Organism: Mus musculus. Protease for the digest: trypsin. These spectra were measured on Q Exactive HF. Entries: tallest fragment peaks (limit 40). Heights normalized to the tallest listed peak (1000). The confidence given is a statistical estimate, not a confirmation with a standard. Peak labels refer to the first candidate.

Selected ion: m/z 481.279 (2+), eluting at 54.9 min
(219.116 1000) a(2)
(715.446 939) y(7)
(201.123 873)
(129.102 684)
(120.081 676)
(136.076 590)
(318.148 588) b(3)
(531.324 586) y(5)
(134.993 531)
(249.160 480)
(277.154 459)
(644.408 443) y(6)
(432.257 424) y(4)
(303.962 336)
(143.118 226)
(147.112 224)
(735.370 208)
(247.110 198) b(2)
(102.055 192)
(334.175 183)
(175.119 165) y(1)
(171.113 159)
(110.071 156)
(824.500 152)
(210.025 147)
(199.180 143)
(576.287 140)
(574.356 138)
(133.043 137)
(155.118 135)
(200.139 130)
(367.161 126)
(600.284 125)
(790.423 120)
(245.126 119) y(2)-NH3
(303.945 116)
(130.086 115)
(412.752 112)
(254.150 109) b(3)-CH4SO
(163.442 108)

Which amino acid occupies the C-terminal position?
Arginine (R)

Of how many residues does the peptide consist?
Residue count: 9.

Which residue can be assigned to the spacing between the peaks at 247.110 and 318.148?
Between the peaks lies a gap of 71.038, matching alanine (A), for which the residue mass is 71.037.

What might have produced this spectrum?
M[Oxidation]VAIVGLSR
Match probability: 99%
Next best: none